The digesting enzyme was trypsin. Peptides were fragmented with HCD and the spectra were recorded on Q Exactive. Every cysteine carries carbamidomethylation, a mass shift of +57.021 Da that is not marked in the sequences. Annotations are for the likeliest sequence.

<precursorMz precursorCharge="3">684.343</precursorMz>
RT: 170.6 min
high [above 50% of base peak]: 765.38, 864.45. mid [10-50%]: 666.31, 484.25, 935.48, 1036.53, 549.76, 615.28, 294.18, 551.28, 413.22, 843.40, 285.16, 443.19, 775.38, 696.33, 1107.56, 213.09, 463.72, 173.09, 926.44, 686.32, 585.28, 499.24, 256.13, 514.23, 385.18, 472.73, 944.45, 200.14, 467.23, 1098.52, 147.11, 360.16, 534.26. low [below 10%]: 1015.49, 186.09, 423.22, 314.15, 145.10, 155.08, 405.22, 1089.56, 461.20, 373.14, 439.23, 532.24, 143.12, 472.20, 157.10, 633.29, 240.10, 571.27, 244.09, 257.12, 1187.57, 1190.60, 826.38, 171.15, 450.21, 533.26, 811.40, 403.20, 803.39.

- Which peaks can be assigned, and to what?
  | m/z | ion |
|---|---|
| 145.10 | TA-CO internal |
| 147.11 | y1 |
| 155.08 | TA-H2O internal |
| 157.10 | b2 |
| 173.09 | TA internal |
| 186.09 | GQ internal |
| 213.09 | PD internal |
| 244.09 | DQ internal |
| 257.12 | QQ internal |
| 285.16 | b3 |
| 294.18 | y2 |
| 314.15 | GQQ internal |
| 360.16 | PDF internal |
| 373.14 | DQE internal |
| 385.18 | GQQA internal |
| 405.22 | y3-H2O |
| 413.22 | b4 |
| 423.22 | y3 |
| 461.20 | PDFT internal |
| 467.23 | b5-NH3 |
| 472.20 | VDQE internal |
| 484.25 | b5 |
| 532.24 | PDFTA internal |
| 534.26 | y4-NH3 |
| 551.28 | y4 |
| 633.29 | PDFTAT internal |
| 666.31 | y5 |
| 696.33 | b7 |
| 765.38 | y6 |
| 775.38 | y14-H2O²⁺ |
| 826.38 | b8-NH3 |
| 843.40 | b8 |
| 864.45 | y7 |
| 926.44 | b9-H2O |
| 935.48 | y8 |
| 944.45 | b9 |
| 1015.49 | b10 |
| 1036.53 | y9 |
| 1089.56 | y10-H2O |
| 1098.52 | b11-H2O |
| 1107.56 | y10 |
| 1187.57 | b12 |
| 1190.60 | y11-H2O |

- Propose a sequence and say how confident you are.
  VGQQAPDFTATAVVDQEFK
Posterior probability: 99%

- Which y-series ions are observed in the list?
  y1, y2, y3, y4, y5, y6, y7, y8, y9 and y10.

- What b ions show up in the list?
  b2, b3, b4, b5, b7, b8, b9, b10 and b12.

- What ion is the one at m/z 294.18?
  At m/z 294.18 the ion is y2, which denotes the last 2 residues (FK), charge 1+.